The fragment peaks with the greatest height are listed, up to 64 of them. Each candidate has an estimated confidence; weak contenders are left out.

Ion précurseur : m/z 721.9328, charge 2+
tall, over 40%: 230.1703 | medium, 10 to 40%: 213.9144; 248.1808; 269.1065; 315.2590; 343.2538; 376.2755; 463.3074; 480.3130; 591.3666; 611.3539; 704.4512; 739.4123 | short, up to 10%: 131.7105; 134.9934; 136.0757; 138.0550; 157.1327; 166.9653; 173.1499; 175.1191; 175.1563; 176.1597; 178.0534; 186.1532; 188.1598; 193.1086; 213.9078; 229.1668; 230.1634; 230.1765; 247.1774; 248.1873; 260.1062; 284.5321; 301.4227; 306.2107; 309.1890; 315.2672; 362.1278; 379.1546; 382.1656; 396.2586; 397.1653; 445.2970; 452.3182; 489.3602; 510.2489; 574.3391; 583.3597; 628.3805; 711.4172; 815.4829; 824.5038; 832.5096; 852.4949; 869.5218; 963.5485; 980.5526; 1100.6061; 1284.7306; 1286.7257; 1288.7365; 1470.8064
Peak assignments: y1 376.28 | y2 463.31 | y3 591.37 | y4 704.45 | y5 832.51 | y6 963.55 | y7 1100.61 | b1 343.25 | b2 480.31 | b3 611.35 | b4 739.41 | b5 852.49 | b6 980.55 | y2-H2O 445.30 | y3-NH3 574.34 | y5-NH3 815.48 | a1 315.26 | a2 452.32 | a3 583.36 | a4 711.42 | a5 824.50 | int MQ 260.11 | int HM 269.11 | int HMQ 397.17 | int HMQL 510.25 | tag ion 230.17
Candidate sequences:
* [TMT6plex]-LHMQLQSK[TMT6plex] (confidence 99%)
Mods: a TMT 6/10/11-plex tag on the N-terminus and a TMT 6/10/11-plex tag on K8 | Molecular formula: C58[13C]8H113N15[15N]2O16S | Mass error: +2.0 ppm | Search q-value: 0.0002 | Protein match: Beta-soluble NSF attachment protein (Napb, P28663) | Protein positions: 71-78

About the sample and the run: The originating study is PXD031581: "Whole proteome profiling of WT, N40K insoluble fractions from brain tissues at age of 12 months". The sample is from Mus musculus. Peptides were generated by digestion with trypsin. Data were collected with HCD fragmentation on Q Exactive HF.